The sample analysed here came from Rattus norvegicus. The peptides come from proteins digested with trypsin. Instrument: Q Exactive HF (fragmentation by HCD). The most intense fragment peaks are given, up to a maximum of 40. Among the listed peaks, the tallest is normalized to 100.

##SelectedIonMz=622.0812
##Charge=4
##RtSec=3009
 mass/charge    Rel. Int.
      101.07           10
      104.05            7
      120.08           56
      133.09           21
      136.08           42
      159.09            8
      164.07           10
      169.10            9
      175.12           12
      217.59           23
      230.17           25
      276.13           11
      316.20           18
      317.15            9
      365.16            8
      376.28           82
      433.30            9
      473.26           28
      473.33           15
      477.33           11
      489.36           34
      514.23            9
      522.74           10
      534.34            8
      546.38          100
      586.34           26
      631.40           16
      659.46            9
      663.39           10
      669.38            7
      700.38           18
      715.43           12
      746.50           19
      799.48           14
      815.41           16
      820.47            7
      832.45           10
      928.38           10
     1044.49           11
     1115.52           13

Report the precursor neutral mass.
Neutral mass = 4 × (m/z − 1.00728) = 2484.296 Da.

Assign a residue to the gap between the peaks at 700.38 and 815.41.
Observed difference: 115.03. Matching residue: aspartate (D). Residue mass: 115.03.

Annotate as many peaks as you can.
immonium Q	101.07
immonium F	120.08
immonium Y	136.08
whole tag	230.17
internal FQ	276.13
y1	376.28
b2	473.26
y2	489.36
y3	546.38
b3	586.34
y4	659.46
b4	700.38
y5	746.50
b5	815.41
b7	1044.49
b8	1115.52

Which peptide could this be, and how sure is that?
(+229.16)-QDLNDNDAYSVFQSIGLK(+229.16) - almost certain, 99%

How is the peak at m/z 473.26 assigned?
The ion b2 gives the peak at m/z 473.26; it corresponds to the first 2 residues (QD), charge 1+.

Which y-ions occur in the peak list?
y1, y2, y3, y4 and y5.

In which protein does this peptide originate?
Alpha-1-macroglobulin (A1m, Q63041), residues 659 to 676 (not unique: other genes encoding it, 1).